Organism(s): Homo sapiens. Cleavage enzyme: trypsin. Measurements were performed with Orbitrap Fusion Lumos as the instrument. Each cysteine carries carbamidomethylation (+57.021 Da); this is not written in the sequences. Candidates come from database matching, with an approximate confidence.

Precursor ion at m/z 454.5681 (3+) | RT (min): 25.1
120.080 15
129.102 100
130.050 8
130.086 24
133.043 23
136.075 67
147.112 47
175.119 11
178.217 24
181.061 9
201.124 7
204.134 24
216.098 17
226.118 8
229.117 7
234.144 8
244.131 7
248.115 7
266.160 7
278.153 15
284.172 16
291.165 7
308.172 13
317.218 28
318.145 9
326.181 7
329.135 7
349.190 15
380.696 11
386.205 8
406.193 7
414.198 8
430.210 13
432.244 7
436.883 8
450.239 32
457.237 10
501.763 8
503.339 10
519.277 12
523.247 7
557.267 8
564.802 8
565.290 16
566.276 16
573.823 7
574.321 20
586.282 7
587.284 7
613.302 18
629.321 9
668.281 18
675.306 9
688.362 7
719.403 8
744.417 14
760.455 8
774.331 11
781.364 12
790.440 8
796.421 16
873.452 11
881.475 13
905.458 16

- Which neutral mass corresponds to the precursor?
  1360.682 Da = 3 × (m/z − 1.00728).

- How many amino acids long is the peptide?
  13 amino acid residues.

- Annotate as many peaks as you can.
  [(147.112, "y1 +K"), (204.134, "y2 +G"), (317.218, "y3 +L"), (432.244, "y4 +D"), (574.321, "y6 +AA"), (744.417, "y8 +GL"), (881.475, "y9 +H"), (216.098, "b2 +SQ"), (430.210, "b8²⁺"), (523.247, "b10²⁺ +AD"), (129.102, "y1-H2O"), (130.086, "y1-NH3"), (564.802, "y11-H2O²⁺"), (565.290, "y11-NH3²⁺"), (629.321, "y12-NH3²⁺"), (308.172, "int(HGL)")]

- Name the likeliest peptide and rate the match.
  SQQHHGLAADLGK
Estimated confidence: high
Likely co-fragmented peptide: AKADAECYTAMK/3 at m/z 453.54, with y2 278.153, y3 349.190, b4 386.205, y4 450.239, b5 457.237, b6 586.282, y5 613.302